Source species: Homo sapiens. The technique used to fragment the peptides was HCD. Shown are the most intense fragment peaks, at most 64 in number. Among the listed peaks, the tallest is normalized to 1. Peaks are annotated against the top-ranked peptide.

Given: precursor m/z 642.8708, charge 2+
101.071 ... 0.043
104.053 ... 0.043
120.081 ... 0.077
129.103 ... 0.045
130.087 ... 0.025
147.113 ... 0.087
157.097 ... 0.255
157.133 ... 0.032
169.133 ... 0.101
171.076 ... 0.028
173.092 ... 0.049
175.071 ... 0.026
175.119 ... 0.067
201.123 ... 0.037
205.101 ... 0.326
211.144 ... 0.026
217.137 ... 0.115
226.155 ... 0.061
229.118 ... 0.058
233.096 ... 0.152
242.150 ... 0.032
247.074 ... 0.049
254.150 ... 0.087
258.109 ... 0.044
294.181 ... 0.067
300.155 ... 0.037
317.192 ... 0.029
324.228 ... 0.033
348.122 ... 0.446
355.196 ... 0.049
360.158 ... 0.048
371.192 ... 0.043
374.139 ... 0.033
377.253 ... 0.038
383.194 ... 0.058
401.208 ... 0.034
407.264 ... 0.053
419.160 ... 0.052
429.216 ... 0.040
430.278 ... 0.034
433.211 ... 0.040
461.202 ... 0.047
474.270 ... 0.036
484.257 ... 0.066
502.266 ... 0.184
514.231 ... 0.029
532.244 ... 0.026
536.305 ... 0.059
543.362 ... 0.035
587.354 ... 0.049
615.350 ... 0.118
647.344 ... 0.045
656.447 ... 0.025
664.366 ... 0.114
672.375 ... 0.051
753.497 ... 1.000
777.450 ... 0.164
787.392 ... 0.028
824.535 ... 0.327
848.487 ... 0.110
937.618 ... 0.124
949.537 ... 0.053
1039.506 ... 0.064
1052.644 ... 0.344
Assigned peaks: y1 at 175.119; y3 at 317.192; y4 at 430.278; y5 at 543.362; y6 at 656.447; y7 at 753.497; y7^2 at 377.253; y8 at 824.535; y9 at 937.618; y10 at 1052.644; b2 at 233.096; b3 at 348.122; b4 at 461.202; b5 at 532.244; b5-H2O at 514.231; a2 at 205.101; a4 at 433.211; int DL-CO at 201.123; int PL at 211.144; int DL at 229.118; int MD at 247.074; int DLA at 300.155; int PLL at 324.228; int MDL at 360.158; imm(M) at 104.053
First choice: TMDLAPLLLAAR, secure
Formula: C57H101N15O16S; Source protein: UPF0598 protein C8orf82 (C8orf82, Q6P1X6); Residues the ladder does not order: T1-M2